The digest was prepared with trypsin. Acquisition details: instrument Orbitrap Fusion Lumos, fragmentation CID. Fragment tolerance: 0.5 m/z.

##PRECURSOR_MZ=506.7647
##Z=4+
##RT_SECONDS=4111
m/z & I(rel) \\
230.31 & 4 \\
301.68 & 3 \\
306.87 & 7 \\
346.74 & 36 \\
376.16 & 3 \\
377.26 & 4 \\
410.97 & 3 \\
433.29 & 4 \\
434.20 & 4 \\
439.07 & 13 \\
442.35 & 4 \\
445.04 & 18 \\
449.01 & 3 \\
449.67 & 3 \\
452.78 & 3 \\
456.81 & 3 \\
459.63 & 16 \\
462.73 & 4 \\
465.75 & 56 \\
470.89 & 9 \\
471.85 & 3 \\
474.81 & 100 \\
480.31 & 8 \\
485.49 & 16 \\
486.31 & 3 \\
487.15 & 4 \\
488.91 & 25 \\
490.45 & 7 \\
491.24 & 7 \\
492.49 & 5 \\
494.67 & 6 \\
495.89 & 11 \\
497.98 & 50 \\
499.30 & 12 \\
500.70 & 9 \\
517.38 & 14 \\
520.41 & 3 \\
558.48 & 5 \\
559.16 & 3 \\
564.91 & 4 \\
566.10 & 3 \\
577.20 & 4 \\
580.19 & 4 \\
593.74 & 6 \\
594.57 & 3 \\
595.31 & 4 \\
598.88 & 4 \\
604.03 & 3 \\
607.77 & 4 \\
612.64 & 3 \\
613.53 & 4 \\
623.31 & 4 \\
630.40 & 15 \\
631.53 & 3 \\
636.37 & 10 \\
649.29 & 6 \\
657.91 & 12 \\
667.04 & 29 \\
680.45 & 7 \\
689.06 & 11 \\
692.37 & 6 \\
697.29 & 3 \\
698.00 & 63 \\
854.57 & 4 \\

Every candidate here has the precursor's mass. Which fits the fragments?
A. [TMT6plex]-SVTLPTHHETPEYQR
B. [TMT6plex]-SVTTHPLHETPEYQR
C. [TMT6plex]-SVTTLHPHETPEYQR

Option A: [TMT6plex]-SVTLPTHHETPEYQR.

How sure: secure, 99%
Labelled peaks: 346.74 -> y5^2, 445.04 -> b10^3, 465.75 -> y11^3, 499.30 -> b3-18, 517.38 -> b3, 595.31 -> y4, 598.88 -> y9^2, 630.40 -> b4, 631.53 -> b4 13C, 657.91 -> b10-18^2, 667.04 -> b10^2, 689.06 -> y11-18^2, 692.37 -> y5, 698.00 -> y11^2, 854.57 -> y14^2